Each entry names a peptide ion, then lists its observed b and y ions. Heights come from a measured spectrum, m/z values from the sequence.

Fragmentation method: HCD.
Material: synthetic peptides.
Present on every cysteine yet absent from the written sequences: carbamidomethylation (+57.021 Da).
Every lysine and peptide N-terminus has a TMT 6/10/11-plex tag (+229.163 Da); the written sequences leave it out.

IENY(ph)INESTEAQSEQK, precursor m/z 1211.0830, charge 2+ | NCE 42
{343.254, 86} [b1]
{376.276, 100} [y1]
{472.297, 75} [b2]
{504.334, 62} [y2]
{586.340, 87} [b3]
{633.377, 15} [y3]
{720.409, 44} [y4]
{829.369, 50} [b4]
{848.468, 14} [y5]
{919.505, 24} [y6]
{942.453, 18} [b5]
{1048.547, 13} [y7]
{1056.496, 10} [b6]
{1149.595, 12} [y8]
{1236.627, 11} [y9]

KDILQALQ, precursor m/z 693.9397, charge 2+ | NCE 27
{147.076, 13} [y1]
{260.160, 7} [y2]
{331.198, 1} [y3]
{459.256, 2} [y4]
{464.815, 5} [b4²⁺]
{528.845, 20} [b5²⁺]
{564.363, 40} [b6²⁺]
{620.905, 100} [b7²⁺]
{702.455, 5} [b2]
{815.539, 2} [b3]
{928.623, 3} [b4]
{1056.682, 3} [b5]
{1127.719, 4} [b6]
{1240.803, 3} [b7]

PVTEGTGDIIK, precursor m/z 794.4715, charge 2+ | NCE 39
{327.223, 4} [b1]
{376.276, 100} [y1]
{426.291, 42} [b2]
{489.360, 31} [y2]
{527.339, 25} [b3]
{602.444, 51} [y3]
{656.382, 25} [b4]
{713.403, 12} [b5]
{717.471, 4} [y4]
{774.492, 14} [y5]
{814.451, 8} [b6]
{871.472, 5} [b7]
{875.540, 5} [y6]
{932.561, 21} [y7]
{986.499, 56} [b8]
{1061.604, 9} [y8]
{1099.583, 14} [b9]
{1162.652, 14} [y9]
{1212.667, 11} [b10]
{1261.720, 3} [y10]

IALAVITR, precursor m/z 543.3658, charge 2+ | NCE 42
{175.119, 100} [y1]
{276.167, 14} [y2]
{343.254, 38} [b1]
{389.251, 6} [y3]
{414.291, 31} [b2]
{488.319, 4} [y4]
{527.375, 31} [b3]
{559.356, 8} [y5]
{598.413, 66} [b4]
{672.440, 7} [y6]
{697.481, 36} [b5]
{743.477, 24} [y7]
{810.565, 6} [b6]

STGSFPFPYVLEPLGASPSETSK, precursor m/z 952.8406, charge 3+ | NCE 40
{317.202, 6} [b1]
{376.276, 44} [y1]
{418.250, 3} [b2]
{439.245, 3} [y6²⁺]
{463.308, 16} [y2]
{475.271, 6} [b3]
{562.303, 33} [b4]
{564.355, 16} [y3]
{693.398, 7} [y4]
{709.372, 69} [b5]
{780.430, 10} [y5]
{806.425, 12} [b6]
{877.483, 48} [y6]
{953.493, 100} [b7]
{964.515, 20} [y7]
{1035.552, 9} [y8]
{1092.573, 16} [y9]
{1205.657, 6} [y10]
{1213.609, 13} [b9]
{1302.710, 22} [y11]
{1312.677, 7} [b10]